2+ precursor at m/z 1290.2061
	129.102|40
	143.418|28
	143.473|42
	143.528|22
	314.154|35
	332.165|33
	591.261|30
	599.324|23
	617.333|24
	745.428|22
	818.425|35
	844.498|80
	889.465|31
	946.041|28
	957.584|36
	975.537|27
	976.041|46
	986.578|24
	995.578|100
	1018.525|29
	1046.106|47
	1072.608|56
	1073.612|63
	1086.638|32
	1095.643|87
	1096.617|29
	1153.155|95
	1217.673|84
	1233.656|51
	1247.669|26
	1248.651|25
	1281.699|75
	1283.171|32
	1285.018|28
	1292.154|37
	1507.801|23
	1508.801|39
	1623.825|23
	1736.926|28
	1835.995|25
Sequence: MSLLTAKVLDFLTKEAKVTVDEQ - 99%
Modifications: none
Error: +1.9 ppm
Matched intensity: 37%
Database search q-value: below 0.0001
Protein match: Trigger factor (tig, B2UQZ3)
Residues: 414-436
Order not fixed by the main ion series: M1-L3, L4-A6, F11-E15, K17-V18, T19-Q23
What each peak is: y5 at 591.26, y7 at 818.43, y8 at 889.47, y13 at 1507.80, b3 at 332.17, b6 at 617.33, b7 at 745.43, b8 at 844.50, b9 at 957.58, b10 at 1072.61, b3-H2O at 314.15, b6-H2O at 599.32, parent-NH3++ at 1281.70, b10 13C at 1073.61, y13 13C at 1508.80

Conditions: Derived from Akkermansia muciniphila ATCC BAA-835. Sample details: strain: MucT (ATCC BAA-835); material: cells; medium: basal medium; treatment: vehicle control; time: 12 h. The protease here was trypsin. Fragmentation: HCD; instrument: Orbitrap Exploris 480.